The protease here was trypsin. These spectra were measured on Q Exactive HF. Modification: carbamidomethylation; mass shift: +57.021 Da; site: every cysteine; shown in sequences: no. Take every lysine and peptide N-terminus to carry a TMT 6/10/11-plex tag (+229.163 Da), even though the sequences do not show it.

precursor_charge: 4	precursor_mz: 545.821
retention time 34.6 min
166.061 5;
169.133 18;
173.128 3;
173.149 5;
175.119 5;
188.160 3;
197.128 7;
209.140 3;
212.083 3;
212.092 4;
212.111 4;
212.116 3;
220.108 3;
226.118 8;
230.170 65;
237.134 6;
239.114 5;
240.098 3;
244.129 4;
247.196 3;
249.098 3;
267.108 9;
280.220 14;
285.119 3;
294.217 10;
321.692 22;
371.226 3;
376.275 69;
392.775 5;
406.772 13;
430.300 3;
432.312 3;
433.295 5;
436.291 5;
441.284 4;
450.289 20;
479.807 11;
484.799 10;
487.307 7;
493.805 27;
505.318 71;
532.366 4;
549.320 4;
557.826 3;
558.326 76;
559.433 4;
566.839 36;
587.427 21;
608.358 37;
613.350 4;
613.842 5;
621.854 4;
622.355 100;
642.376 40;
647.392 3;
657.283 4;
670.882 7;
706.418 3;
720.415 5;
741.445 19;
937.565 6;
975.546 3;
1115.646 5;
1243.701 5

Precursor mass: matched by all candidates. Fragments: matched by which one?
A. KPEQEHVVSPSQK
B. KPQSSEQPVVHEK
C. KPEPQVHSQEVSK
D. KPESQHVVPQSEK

KPQSSEQPVVHEK, choice B.

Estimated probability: 0.99
Interpreted peaks: 169.13 -> internal-PV-CO, 197.13 -> internal-PV, 209.14 -> internal-VH-CO, 226.12 -> internal-PQ, 230.17 -> cleaved tag, 237.13 -> internal-VH, 239.11 -> internal-HE-CO, 249.10 -> internal-HE-H2O, 267.11 -> internal-HE, 294.22 -> b(1)++, 321.69 -> y(3)++, 371.23 -> y(4)++, 376.28 -> y(1), 406.77 -> b(3)++, 441.28 -> b(4)-H2O++, 450.29 -> b(4)++, 484.80 -> b(5)-H2O++, 487.31 -> y(2)-H2O, 493.81 -> b(5)++, 505.32 -> y(2), 549.32 -> b(6)-H2O++, 558.33 -> b(6)++, 559.43 -> a(1), 587.43 -> b(1), 613.35 -> b(7)-H2O++, 613.84 -> b(7)-NH3++, 622.36 -> b(7)++, 642.38 -> y(3), 657.28 -> internal-PQSSEQ, 670.88 -> b(8)++, 720.42 -> b(9)++, 741.45 -> y(4), 937.57 -> y(6), 1115.65 -> b(6), 1243.70 -> b(7)